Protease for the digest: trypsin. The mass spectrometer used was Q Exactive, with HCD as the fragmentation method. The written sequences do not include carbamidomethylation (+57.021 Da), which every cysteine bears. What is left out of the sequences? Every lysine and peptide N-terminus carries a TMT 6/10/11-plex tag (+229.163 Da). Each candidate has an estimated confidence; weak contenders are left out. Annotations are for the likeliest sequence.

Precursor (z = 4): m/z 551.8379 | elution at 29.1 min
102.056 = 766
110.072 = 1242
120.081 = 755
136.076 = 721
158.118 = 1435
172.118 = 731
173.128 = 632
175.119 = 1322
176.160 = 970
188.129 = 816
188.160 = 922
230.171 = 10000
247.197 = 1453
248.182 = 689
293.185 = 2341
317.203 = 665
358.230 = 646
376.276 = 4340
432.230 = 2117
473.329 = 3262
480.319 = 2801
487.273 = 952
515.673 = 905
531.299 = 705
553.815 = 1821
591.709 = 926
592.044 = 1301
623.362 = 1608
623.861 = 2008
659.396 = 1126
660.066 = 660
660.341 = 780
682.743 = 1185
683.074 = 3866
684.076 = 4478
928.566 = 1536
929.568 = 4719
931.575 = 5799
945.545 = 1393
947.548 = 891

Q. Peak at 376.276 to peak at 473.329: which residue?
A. A gap of 97.053 fits proline (P), residue mass 97.053.

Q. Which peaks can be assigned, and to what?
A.
376.276  y1 +K
473.329  y2 +P
480.319  y4²⁺ +EK
515.673  y7³⁺ +LKD
591.709  y9³⁺ +VE
317.203  b1 +S
432.230  b2 +D
531.299  b3 +V
660.341  b4 +E
623.362  b7²⁺ +LKD
102.056  E immonium
230.171  cleaved tag
592.044  y9³⁺+i
623.861  b7²⁺+i

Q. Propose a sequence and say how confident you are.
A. SDVELKDEKPK (confidence 99%)

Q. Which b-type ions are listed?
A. b1, b2, b3, b4 and b7.

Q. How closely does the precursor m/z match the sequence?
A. Expected m/z 551.8382; deviation -0.5 ppm.